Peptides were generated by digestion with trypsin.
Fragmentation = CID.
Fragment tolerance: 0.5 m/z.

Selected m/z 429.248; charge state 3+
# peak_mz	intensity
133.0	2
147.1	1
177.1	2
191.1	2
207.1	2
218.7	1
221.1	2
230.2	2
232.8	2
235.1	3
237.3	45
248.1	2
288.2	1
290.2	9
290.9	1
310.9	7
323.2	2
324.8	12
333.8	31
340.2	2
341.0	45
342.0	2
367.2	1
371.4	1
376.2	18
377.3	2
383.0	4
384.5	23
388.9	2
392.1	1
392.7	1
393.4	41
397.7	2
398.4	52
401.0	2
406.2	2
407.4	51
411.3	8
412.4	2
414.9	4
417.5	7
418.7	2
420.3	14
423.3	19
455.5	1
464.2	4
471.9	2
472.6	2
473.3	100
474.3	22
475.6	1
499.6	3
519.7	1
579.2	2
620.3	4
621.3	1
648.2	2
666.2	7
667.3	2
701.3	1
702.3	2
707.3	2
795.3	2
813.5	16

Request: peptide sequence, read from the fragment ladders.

Precursor neutral mass is 1284.722 Da (m/z 429.248, charge state 3+).

With water plus a proton (19.018) as the starting point, the y ladder from the C-terminus reads:
y1 376.2: +357.2 = K(+229.16)
y2 473.3: +97.1 = P
y3 620.3: +147.0 = F
y4 707.3: +87.0 = S
Step from the final y ion to the whole peptide (MH+): 578.4 = a gap (could be W + Y, after taking off the terminal +229.16, in either order)

b ladder from the N-terminus, baseline proton = 1.007:
b2 464.2: +463.2 = a gap (could be A + Y, or F + S, or H + P, or M(+15.99) + S, after taking off the terminal +229.16, in either order)
b3 579.2: +115.0 = D
b4 666.2: +87.0 = S
b5 813.5: +147.3 = F
MH+ less water exceeds the last b ion by 454.2, corresponding to a gap (could be K(+229.16) + P, in either order)

The steps fix <gap 463.2>DSFPK[TMT6plex], where a mass stands for residues that they leave open.

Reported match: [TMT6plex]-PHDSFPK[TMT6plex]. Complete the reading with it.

463.2: [TMT6plex]-PH, 463.275 by calculation
Whole peptide: calculated 1284.723 Da, measured 1284.722.

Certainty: 95%
Annotation:
473.3,y2
398.4,b5-18^2
407.4,b5^2
237.3,y2^2
333.8,b4^2
474.3,y2 iso1
423.3,precursor-18^3
376.2,y1
813.5,b5
324.8,b4-18^2
290.2,b3^2
310.9,y3^2
666.2,b4
620.3,y3
464.2,b2
579.2,b3
707.3,y4
667.3,b4 iso1
377.3,y1 iso1
621.3,y3 iso1